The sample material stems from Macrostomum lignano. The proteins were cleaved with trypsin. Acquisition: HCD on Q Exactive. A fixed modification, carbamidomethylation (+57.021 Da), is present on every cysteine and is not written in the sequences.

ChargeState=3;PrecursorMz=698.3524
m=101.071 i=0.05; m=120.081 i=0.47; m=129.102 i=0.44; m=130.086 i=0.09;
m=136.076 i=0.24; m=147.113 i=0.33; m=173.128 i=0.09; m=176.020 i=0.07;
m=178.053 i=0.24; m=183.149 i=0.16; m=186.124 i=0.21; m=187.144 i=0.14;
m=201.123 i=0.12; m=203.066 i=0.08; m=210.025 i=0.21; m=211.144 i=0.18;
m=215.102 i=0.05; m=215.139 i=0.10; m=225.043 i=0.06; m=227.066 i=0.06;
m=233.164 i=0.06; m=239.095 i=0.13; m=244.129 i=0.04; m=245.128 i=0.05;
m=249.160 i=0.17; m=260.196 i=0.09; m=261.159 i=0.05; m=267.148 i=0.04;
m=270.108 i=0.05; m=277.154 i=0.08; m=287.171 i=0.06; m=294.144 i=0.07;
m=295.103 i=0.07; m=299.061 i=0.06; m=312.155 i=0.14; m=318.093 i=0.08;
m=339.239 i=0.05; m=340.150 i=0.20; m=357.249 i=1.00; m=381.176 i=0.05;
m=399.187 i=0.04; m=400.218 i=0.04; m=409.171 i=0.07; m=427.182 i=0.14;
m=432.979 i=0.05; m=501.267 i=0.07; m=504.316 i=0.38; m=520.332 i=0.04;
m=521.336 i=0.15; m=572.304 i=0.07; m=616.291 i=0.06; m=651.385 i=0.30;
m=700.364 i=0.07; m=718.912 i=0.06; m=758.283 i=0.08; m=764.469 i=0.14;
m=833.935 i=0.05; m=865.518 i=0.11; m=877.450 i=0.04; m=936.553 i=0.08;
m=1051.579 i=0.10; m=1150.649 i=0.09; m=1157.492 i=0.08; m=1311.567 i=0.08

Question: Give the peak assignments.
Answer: {"imm(Q)": 101.071, "imm(F)": 120.081, "y1-H2O": 129.102, "y1-NH3": 130.086, "y1": 147.113, "int. LS-CO": 173.128, "int. PL-CO": 183.149, "int. GK": 186.124, "int. TL-CO": 187.144, "int. LS": 201.123, "int. SD": 203.066, "int. PL": 211.144, "int. VD": 215.102, "int. TL": 215.139, "b2": 227.066, "int. LF-CO": 233.164, "int. FP": 245.128, "y2": 260.196, "int. LF": 261.159, "int. TGK": 287.171, "a3": 312.155, "int. SDD": 318.093, "y3-H2O": 339.239, "b3": 340.150, "y3": 357.249, "a4": 399.187, "int. GKVD": 400.218, "b4-H2O": 409.171, "b4": 427.182, "y4": 504.316, "y5": 651.385, "y13²⁺": 718.912, "b7": 758.283, "y6": 764.469, "y15²⁺": 833.935, "y7": 865.518, "y16²⁺": 877.450, "y8": 936.553, "y9": 1051.579, "y10": 1150.649, "b11": 1157.492, "b13-H2O": 1311.567}

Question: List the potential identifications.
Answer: [Gln->pyro-Glu]-QDLSDDTGKVDATLFFPLK
Assignment confidence: 0.99

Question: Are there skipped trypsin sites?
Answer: Yes: after K9 (1 in all).

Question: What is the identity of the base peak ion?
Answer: It is y3 at m/z 357.249: the last 3 residues (PLK), charge 1+.

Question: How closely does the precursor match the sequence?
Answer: The deviation from the calculated m/z of 698.3528 is -0.5 ppm.